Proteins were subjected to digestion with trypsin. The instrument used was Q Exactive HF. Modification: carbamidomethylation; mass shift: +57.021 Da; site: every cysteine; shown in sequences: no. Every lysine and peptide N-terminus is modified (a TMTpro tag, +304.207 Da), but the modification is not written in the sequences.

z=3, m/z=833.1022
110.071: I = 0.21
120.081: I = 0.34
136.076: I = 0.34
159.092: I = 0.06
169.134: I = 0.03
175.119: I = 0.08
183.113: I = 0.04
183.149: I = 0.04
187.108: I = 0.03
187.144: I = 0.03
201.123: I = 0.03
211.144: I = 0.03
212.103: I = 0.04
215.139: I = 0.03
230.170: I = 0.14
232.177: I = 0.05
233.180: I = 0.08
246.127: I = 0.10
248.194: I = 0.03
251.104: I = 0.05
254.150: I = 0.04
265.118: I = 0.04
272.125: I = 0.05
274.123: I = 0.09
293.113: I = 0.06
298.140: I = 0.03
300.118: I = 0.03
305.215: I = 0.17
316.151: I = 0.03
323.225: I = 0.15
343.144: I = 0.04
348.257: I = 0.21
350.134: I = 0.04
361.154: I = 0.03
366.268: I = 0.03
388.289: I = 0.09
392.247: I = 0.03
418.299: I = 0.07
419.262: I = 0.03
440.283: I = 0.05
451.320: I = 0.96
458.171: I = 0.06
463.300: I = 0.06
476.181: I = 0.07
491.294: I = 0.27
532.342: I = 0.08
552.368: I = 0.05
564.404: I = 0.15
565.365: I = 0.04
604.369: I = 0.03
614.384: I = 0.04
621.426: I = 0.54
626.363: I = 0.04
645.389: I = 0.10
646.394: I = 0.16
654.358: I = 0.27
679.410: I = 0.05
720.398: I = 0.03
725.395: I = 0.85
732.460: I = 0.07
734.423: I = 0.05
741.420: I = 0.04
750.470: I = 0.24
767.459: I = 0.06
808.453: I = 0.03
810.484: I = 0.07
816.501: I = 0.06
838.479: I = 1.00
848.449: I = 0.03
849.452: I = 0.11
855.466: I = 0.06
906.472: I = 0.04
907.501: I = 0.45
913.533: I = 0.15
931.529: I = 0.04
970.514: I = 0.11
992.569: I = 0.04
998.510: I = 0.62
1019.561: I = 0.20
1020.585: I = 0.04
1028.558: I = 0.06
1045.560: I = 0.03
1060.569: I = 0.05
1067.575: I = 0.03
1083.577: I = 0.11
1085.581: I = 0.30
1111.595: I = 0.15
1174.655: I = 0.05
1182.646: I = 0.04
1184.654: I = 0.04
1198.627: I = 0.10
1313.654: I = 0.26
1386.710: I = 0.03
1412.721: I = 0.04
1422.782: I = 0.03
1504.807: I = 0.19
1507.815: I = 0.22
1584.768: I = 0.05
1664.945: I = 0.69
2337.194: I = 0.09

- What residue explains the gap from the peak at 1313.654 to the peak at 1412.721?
  Between the peaks lies a gap of 99.067, matching valine (V), for which the residue mass is 99.068.

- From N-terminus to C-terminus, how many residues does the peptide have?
  Residue count: 16.

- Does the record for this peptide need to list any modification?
  None.

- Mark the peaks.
  451.320  y1
564.404  y2
621.426  y3
750.470  y4
913.533  y5
1028.558  y6
1085.581  y7
1184.654  y8
1386.710  y10
491.294  b1
654.358  b2
725.395  b3
838.479  b4
998.510  b5
1111.595  b6
1198.627  b7
1313.654  b8
1412.721  b9
1584.768  b11
732.460  y4-H2O
1067.575  y7-H2O
463.300  a1
626.363  a2
810.484  a4
970.514  a5
183.113  int. IS-H2O
201.123  int. IS
246.127  int. IC-CO
265.118  int. YE-CO
272.125  int. DVG
274.123  int. IC
293.113  int. YE
298.140  int. ISD-H2O
316.151  int. ISD
343.144  int. CIS-H2O
350.134  int. YEG
361.154  int. CIS
476.181  int. CISD
136.076  Y immonium
159.092  W immonium
305.215  whole tag

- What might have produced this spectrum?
  WYAICISDVGDYEGIK
Match probability: 0.99

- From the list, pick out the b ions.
  b1, b2, b3, b4, b5, b6, b7, b8, b9 and b11.